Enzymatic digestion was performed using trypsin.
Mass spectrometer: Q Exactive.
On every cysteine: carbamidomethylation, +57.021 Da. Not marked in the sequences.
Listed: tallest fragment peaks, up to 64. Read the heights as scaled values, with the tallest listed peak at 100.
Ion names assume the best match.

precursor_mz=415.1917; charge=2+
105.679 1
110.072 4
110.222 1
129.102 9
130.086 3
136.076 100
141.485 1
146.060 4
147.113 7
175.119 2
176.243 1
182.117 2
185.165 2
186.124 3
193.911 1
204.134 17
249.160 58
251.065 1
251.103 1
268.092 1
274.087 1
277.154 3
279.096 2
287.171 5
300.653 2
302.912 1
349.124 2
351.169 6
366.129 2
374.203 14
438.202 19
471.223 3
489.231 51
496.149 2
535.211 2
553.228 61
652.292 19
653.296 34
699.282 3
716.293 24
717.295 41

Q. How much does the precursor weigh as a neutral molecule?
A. 828.369 Da, i.e. (m/z − 1.00728) × 2.

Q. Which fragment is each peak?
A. 129.102 = y1-H2O, 130.086 = y1-NH3, 136.076 = Y immonium, 147.113 = y1, 186.124 = y2-H2O, 204.134 = y2, 249.160 = a2, 251.103 = int YD-CO, 277.154 = b2, 279.096 = int YD, 287.171 = y3-CH4SO, 351.169 = y3, 366.129 = int YDS, 374.203 = y4-CH4SO, 438.202 = y4, 489.231 = y5-CH4SO, 553.228 = y5, 652.292 = y6-CH4SO, 716.293 = y6

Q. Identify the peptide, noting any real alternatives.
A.
1. LYDSM[Oxidation]GK (confidence 99%)

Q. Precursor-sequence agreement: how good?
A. The error is +0.1 ppm, given a calculated m/z of 415.1917.

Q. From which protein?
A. Male fertility factor kl5 (kl-5, Q5LJN5), residues 1707 to 1713.

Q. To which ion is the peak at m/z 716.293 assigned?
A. The ion at m/z 716.293 is y6, corresponding to the last 6 residues (YDSMGK), charge 1+.